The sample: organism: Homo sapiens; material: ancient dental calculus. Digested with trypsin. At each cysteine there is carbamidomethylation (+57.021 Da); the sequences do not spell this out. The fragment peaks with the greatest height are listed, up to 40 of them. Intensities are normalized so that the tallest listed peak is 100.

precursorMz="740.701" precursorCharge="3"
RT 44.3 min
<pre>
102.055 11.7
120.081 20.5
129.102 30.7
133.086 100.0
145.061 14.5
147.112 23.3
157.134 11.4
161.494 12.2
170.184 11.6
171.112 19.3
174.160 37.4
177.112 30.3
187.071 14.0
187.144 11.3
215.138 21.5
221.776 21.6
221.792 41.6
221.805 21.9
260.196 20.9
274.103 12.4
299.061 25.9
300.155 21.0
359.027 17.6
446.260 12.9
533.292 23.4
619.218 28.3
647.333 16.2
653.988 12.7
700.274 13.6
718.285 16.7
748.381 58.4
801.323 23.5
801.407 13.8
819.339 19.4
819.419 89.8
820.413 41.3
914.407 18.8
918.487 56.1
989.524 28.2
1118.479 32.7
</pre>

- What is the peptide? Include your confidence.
  SGETEDVTIADLAVATNSGQ(deam)IK 98%

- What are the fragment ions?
  102.055: E immonium, 129.102: y_1-18, 145.061: b_2, 147.112: y_1, 171.112: internal AV, 187.071: internal GE, 187.144: internal TI-28, 215.138: internal TI, 260.196: y_2, 274.103: b_3, 300.155: internal IAD, 446.260: y_4, 533.292: y_5, 619.218: b_6, 647.333: y_6, 700.274: b_7-18, 718.285: b_7, 748.381: y_7, 801.323: b_8-18, 801.407: y_8-18, 819.339: b_8, 819.419: y_8, 914.407: b_9-18, 918.487: y_9, 989.524: y_10, 1118.479: b_11

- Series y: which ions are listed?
  y1, y2, y4, y5, y6, y7, y8, y9 and y10.

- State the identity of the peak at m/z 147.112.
  What appears at m/z 147.112 is y_1, namely the last residue (K), charge 1+.

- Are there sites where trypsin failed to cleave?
  No site was missed.

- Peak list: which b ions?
  b2, b3, b6, b7, b8 and b11.